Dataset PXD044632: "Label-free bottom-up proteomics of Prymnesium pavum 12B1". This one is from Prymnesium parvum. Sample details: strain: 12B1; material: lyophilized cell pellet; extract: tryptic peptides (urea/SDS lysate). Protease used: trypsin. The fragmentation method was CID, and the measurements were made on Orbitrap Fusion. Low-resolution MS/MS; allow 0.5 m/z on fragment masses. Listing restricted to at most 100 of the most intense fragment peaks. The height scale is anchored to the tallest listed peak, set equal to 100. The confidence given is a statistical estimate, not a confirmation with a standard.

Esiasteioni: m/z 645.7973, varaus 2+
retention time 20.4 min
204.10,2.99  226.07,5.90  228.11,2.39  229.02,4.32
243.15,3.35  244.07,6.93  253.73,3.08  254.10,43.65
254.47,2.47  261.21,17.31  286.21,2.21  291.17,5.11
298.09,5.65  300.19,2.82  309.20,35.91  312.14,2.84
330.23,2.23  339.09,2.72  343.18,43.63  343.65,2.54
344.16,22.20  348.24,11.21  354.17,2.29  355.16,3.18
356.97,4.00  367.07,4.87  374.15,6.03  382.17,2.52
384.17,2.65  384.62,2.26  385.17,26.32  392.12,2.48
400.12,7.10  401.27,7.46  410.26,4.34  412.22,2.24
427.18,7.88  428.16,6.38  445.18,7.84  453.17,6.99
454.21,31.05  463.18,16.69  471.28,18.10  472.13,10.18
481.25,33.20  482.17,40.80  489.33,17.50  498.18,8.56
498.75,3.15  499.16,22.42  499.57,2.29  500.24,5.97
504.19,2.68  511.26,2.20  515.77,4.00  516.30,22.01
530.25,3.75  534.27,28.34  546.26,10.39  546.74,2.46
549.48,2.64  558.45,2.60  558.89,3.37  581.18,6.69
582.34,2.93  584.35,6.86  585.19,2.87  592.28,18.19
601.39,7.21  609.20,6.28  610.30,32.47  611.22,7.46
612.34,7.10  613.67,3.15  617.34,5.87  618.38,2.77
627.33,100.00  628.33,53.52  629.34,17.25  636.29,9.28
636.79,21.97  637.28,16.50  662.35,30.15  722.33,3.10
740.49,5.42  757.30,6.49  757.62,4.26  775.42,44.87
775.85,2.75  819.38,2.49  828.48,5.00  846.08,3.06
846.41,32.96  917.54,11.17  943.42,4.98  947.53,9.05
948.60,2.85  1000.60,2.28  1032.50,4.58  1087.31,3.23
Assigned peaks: 204.10 y2 | 291.17 y3 | 348.24 y4 | 463.18 y5 | 534.27 y6 | 662.35 y7 | 775.42 y8 | 846.41 y9 | 917.54 y10 | 1032.50 y11 | 374.15 b4 | 445.18 b5 | 629.34 b7 | 943.42 b10 | 1000.60 b11 | 330.23 y4-18 | 427.18 b5-18 | 498.18 b6-18 | 499.16 b6-17 | 516.30 b6 or y6-18 | 636.79 parent-18^2
Best candidate: GSNDAALQADGSGK
Conf.: 99%
Not ruled out: nothing close
Mods: none
Molecular formula: C50H83N17O23
Mass error: -3.7 ppm
Explained intensity: 27%
Bond coverage: 10 of 13
Source protein: Uncharacterized protein (AB1Y20_011608, A0AB34IHX1)
Order not shown by the fragments: G1-N3, G13-K14